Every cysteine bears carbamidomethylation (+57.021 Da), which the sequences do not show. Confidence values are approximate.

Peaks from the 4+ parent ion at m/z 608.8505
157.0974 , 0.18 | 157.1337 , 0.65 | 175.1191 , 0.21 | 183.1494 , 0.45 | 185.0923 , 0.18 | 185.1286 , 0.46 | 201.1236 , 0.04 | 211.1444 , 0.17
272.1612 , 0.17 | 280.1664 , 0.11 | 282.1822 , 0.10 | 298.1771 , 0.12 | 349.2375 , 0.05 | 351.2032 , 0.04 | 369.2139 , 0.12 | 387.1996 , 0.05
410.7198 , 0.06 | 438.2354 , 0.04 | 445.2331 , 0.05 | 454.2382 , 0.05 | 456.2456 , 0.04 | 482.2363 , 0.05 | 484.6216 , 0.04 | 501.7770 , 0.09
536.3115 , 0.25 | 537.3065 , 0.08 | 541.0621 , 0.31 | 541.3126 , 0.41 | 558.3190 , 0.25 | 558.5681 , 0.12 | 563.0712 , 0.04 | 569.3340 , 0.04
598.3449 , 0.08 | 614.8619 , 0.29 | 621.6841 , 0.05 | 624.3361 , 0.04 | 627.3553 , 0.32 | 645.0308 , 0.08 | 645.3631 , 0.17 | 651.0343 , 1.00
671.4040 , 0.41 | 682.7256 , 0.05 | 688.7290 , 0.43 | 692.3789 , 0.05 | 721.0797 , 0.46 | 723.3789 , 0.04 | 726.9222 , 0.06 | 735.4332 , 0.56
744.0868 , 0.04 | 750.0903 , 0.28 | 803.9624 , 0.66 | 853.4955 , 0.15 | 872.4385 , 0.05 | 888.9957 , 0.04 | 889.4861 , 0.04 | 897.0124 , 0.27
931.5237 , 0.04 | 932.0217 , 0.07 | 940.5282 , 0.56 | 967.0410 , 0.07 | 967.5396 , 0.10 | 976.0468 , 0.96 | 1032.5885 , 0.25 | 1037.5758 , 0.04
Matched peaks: 175.1191: y1; 387.1996: y3; 445.2331: y7²⁺; 501.7770: y8²⁺; 558.3190: y9²⁺; 614.8619: y10²⁺; 671.4040: y11²⁺; 735.4332: y12²⁺; 803.9624: y13²⁺; 536.3115: y13³⁺; 853.4955: y14²⁺; 569.3340: y14³⁺; 897.0124: y15²⁺; 598.3449: y15³⁺; 940.5282: y16²⁺; 627.3553: y16³⁺; 976.0468: y17²⁺; 651.0343: y17³⁺; 1032.5885: y18²⁺; 688.7290: y18³⁺; 721.0797: y19³⁺; 541.0621: y19⁴⁺; 750.0903: y20³⁺; 185.1286: b2; 272.1612: b3; 369.2139: b4; 872.4385: y7-NH3; 726.9222: y12-NH3²⁺; 931.5237: y16-H2O²⁺; 932.0217: y16-NH3²⁺; 967.0410: y17-H2O²⁺; 967.5396: y17-NH3²⁺; 351.2032: b4-H2O; 157.1337: a2; 157.0974: internal-SP-CO; 183.1494: internal-PI-CO; 185.0923: internal-SP; 201.1236: internal-LS; 211.1444: internal-PI; 280.1664: internal-LSP-H2O; 282.1822: internal-PIA; 298.1771: internal-LSP; 456.2456: internal-PIASS; 541.3126: y19⁴⁺+i
Peptide: ALSPIASSVHQLLLIQAFRPDR (99%)
Formula: C110H182N32O30; Theoretical neutral mass: 2431.3700 Da; From protein: Dynein heavy chain, cytoplasmic (Dhc64C, P37276); Species: Drosophila melanogaster; Order not fixed by the main ion series: A1-L2, Q16-R19, P20-D21

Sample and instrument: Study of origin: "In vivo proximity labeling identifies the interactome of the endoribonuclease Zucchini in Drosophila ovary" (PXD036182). Sample species: Drosophila melanogaster. Sample conditions: material: ovary; genotype: transgenic Zucchini-TurboID; treatment: bait: Zucchini-TurboID; extract: streptavidin-enriched biotinylated peptides. The proteins were cleaved with trypsin. Precursors were fragmented using HCD; instrument: Orbitrap Eclipse.